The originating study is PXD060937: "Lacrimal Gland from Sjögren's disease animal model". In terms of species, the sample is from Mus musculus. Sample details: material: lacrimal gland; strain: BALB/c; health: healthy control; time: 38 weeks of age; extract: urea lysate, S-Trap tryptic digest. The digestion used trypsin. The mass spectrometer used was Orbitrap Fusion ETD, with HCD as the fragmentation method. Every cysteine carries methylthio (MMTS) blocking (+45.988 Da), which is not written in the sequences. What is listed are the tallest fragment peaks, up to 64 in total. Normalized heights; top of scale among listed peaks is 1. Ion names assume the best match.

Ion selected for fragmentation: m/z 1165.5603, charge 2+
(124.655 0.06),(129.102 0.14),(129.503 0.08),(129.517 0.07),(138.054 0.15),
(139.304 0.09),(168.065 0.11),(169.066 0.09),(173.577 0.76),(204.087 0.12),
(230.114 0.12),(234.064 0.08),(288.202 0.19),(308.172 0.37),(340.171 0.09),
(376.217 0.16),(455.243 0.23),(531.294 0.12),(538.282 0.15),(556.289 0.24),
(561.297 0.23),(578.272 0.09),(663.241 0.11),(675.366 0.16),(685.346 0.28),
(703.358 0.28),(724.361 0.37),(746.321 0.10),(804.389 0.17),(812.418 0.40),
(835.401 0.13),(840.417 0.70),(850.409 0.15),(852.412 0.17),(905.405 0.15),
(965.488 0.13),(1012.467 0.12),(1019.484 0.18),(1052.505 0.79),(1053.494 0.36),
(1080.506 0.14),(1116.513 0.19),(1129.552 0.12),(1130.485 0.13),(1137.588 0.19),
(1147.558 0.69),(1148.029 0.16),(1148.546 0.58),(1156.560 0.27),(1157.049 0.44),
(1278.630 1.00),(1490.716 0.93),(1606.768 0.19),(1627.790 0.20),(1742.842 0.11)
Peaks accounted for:
mz,ion
376.217,y3
561.297,y5
724.361,y6
852.412,y7
965.488,y8
1278.630,y11
1490.716,y13
1627.790,y14
1080.506,y18++
308.172,b3
455.243,b4
556.289,b5
703.358,b6
840.417,b7
1052.505,b9
1606.768,b14
129.102,y1-H2O
835.401,y7-NH3
538.282,b5-H2O
685.346,b6-H2O
905.405,b16-NH3++
1019.484,b18-H2O++
675.366,a6
812.418,a7
1156.560,precursor-H2O++
1157.049,precursor-NH3++
230.114,int QT
Candidates, best first:
#1 VAHFTFHPDPESLQYGQTQK (confidence 0.99)
Elemental formula: C106H152N28O32
Calculated monoisotopic mass: 2329.1127 Da
Mass error: -2.9 ppm
Matched intensity: 62%
Bond coverage: 12 of 19
Order not shown by the fragments: V1-A2, P8-D9, P10-S12, G16-Q17, T18-K20